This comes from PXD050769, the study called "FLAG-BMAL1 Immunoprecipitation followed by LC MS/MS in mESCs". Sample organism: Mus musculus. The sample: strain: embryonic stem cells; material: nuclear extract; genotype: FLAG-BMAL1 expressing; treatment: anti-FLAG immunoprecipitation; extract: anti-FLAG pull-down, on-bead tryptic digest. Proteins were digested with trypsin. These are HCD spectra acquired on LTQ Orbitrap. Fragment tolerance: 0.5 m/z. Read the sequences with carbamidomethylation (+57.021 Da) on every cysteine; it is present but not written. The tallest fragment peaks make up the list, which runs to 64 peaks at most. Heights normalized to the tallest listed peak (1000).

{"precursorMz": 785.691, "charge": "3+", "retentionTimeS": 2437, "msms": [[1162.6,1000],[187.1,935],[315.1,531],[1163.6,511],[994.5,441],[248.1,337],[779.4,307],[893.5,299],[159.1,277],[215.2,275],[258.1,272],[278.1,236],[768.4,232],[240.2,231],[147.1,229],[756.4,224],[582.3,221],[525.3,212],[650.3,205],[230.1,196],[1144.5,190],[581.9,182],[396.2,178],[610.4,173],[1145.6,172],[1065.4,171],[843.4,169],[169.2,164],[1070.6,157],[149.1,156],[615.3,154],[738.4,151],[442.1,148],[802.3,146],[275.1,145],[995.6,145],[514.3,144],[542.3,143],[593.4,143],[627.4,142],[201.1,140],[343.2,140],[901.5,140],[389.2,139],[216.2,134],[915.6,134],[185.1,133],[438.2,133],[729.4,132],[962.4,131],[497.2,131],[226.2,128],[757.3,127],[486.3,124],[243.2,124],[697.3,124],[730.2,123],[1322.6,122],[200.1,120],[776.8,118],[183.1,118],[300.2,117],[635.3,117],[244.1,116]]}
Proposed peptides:
1. TIQGNIEYNCPATNECEITK	99%
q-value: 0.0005 | Protein: Steroid hormone receptor ERR2 (Esrrb, Q61539) | Position in protein: 130-149 | Species: Mus musculus | Precursor neutral mass: 2354.051 Da
Marked peaks: y1 = 147.1, a2 = 187.1, b2 = 215.2, y2 = 248.1, b3 = 343.2, a5 = 486.3, b5-NH3 = 497.2, b5 = 514.3, y10^2 = 581.9, b6-NH3 = 610.4, b6 = 627.4, y5 = 650.3, b7-H2O = 738.4, b7 = 756.4, b7 13C = 757.3, y6 = 779.4, y7 = 893.5, b8-H2O = 901.5, y8 = 994.5, y8 13C = 995.6, y9 = 1065.4, y10 = 1162.6, y10 13C = 1163.6, y11 = 1322.6